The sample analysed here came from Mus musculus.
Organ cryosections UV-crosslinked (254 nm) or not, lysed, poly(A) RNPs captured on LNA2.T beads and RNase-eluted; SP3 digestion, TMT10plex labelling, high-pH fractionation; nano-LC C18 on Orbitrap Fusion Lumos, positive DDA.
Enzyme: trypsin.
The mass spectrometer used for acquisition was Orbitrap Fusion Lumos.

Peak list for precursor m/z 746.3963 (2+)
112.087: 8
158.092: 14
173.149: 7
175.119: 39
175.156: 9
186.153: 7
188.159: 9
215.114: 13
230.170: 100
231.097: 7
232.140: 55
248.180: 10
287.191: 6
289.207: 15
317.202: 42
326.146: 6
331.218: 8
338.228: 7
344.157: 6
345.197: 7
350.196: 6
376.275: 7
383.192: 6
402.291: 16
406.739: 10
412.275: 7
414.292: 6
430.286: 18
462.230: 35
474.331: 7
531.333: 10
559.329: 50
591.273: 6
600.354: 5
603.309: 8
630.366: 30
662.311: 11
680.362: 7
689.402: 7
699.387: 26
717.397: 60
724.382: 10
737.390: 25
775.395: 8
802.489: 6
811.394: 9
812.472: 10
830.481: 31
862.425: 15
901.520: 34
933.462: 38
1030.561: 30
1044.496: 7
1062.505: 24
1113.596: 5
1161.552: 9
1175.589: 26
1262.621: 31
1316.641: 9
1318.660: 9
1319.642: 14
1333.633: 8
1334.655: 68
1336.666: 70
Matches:
1. (+229.16)-SLEASLAETEGR, very strong
Mods: a TMT 6/10/11-plex tag on the N-terminus
Elemental formula: C59[13C]4H107N16[15N]O24
Error: +0.1 ppm
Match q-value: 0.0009
Peak labels: 112.09 -> R-NH3 immonium; 158.09 -> y1-NH3+; 175.12 -> y1+; 215.11 -> y2-NH3+; 230.17 -> tag ion; 231.10 -> int. ET; 232.14 -> y2+; 289.21 -> a1+; 317.20 -> b1+; 344.16 -> y3-NH3+; 402.29 -> a2+; 412.28 -> b2-H2O+; 430.29 -> b2+; 462.23 -> y4+; 531.33 -> a3+; 559.33 -> b3+; 591.27 -> y5+; 630.37 -> b4+; 662.31 -> y6+; 689.40 -> a5+; 699.39 -> b5-H2O+; 717.40 -> b5+; 737.39 -> prec-H2O++; 775.40 -> y7+; 802.49 -> a6+; 812.47 -> b6-H2O+; 830.48 -> b6+; 862.43 -> y8+; 901.52 -> b7+; 933.46 -> y9+; 1030.56 -> b8+; 1044.50 -> y10-H2O+; 1062.51 -> y10+; 1113.60 -> b9-H2O+; 1175.59 -> y11+